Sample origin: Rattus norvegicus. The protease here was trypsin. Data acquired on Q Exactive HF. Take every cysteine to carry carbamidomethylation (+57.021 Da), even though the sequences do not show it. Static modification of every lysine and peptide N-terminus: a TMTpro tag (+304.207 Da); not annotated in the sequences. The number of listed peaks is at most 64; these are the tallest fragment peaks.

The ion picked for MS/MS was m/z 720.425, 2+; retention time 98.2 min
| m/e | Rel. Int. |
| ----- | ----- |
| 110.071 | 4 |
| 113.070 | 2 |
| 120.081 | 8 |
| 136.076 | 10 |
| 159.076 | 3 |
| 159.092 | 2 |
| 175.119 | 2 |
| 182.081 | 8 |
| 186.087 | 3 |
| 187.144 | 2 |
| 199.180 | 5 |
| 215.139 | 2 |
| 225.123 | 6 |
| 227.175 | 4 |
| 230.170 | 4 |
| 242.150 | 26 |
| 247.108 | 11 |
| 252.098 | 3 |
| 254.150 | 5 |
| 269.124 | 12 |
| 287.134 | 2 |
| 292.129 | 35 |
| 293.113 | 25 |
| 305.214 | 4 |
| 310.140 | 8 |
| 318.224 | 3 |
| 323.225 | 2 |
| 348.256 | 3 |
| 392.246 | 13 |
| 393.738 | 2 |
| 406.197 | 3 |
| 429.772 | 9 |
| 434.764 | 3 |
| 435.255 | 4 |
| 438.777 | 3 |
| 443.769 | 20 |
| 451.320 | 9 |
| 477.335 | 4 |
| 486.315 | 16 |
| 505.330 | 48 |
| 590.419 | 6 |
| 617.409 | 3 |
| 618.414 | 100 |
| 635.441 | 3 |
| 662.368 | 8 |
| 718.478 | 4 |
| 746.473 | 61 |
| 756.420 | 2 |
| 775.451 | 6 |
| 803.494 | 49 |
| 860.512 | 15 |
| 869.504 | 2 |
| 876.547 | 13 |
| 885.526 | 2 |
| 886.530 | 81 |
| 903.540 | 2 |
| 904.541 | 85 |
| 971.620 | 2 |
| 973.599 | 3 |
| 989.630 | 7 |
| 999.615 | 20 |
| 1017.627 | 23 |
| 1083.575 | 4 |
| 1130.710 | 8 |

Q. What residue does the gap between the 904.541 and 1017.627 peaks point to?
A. The match is leucine or isoleucine (L/I): gap 113.086, residue mass 113.084.

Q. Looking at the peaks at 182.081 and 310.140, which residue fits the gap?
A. The observed gap, 128.059, agrees with the residue mass of glutamine (Q), 128.059.

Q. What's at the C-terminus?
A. Tyrosine, Y.

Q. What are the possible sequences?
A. SLLQGTILQY 99%

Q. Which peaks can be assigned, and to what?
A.
136.076 → Imm-Y
159.076 → internal GT
182.081 → y1
186.087 → internal QG
187.144 → internal TI-CO
199.180 → internal LL-CO
215.139 → internal TI
227.175 → internal LL
242.150 → internal LQ
269.124 → internal QGT-H2O
287.134 → internal QGT
292.129 → y2-H2O
293.113 → y2-NH3
305.214 → whole tag
310.140 → y2
392.246 → b1
406.197 → y3-NH3
477.335 → a2
505.330 → b2
590.419 → a3
618.414 → b3
718.478 → a4
746.473 → b4
803.494 → b5
876.547 → a6
886.530 → b6-H2O
904.541 → b6
989.630 → a7
999.615 → b7-H2O
1017.627 → b7
1130.710 → b8